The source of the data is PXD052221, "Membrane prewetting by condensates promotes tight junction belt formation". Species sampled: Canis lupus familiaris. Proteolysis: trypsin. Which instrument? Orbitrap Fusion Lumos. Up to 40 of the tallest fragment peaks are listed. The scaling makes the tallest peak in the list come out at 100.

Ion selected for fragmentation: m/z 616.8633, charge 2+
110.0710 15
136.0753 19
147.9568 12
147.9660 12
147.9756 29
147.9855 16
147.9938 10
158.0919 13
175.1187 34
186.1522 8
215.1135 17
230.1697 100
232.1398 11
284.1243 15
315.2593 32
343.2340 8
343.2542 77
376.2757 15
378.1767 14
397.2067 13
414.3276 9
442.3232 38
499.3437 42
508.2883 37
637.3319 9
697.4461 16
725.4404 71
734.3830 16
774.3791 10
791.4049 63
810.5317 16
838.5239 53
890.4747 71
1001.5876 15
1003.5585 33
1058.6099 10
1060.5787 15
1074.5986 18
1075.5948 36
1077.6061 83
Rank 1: (+229.16)-LVGPELYGR [confident]
Modifications: a TMT 6/10/11-plex tag on the N-terminus | Calculated monoisotopic mass: 1231.7128 Da | Bond coverage: 8 of 8 | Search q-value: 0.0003
Annotated peaks: imm. Y (136.0753), y1-NH3+ (158.0919), y1+ (175.1187), y2-NH3+ (215.1135), tag ion (230.1697), y2+ (232.1398), int(GPE) (284.1243), a1+ (315.2593), b1+ (343.2542), y3-NH3+ (378.1767), int(GPEL) (397.2067), a2+ (414.3276), b2+ (442.3232), b3+ (499.3437), y4+ (508.2883), y5+ (637.3319), a5+ (697.4461), b5+ (725.4404), y6+ (734.3830), y7-NH3+ (774.3791), y7+ (791.4049), a6+ (810.5317), b6+ (838.5239), y8+ (890.4747), b7+ (1001.5876), b8+ (1058.6099)